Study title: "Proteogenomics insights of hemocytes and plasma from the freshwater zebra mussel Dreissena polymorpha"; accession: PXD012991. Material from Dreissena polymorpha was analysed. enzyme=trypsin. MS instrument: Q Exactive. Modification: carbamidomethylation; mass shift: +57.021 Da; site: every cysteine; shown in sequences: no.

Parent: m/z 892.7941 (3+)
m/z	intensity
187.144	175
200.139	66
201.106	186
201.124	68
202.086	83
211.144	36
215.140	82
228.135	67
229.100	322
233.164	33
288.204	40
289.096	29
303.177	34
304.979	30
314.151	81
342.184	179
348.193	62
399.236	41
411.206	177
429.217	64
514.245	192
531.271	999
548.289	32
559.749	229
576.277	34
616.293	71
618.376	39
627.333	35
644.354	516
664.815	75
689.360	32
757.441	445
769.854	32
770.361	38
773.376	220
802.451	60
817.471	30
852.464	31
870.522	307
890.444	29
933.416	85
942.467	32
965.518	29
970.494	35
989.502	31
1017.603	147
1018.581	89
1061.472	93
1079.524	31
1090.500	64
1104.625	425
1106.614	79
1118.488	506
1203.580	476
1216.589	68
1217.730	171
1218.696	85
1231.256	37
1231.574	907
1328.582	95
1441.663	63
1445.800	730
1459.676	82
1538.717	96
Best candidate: RLESSAECQGLPMISFLLLPMQR 99%
PTMs: only the fixed ones
Formula: C116H194N32O34S3
Precursor error: +0.3 ppm
Intensity explained: 81%
Cleavages seen: 15 of 22
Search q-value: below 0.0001
Ions assigned:
303.177,y2 +QR
531.271,y4 +PM
644.354,y5 +L
757.441,y6 +L
870.522,y7 +L
1017.603,y8 +F
1104.625,y9 +S
1217.730,y10 +I
1445.800,y12 +PM
399.236,b3 +RLE
773.376,b7
933.416,b8 +C
1061.472,b9 +Q
1118.488,b10 +G
559.749,b10++
1231.574,b11 +L
616.293,b11++
664.815,b12++ +P
1459.676,b13 +M
514.245,y4-NH3
627.333,y5-NH3
1441.663,b13-H2O
1090.500,a10
1203.580,a11
201.106,internal-PM-CO
201.124,internal-IS
211.144,internal-LP
229.100,internal-PM
289.096,internal-CQ
342.184,internal-LPM
348.193,internal-ISF
429.217,internal-PMIS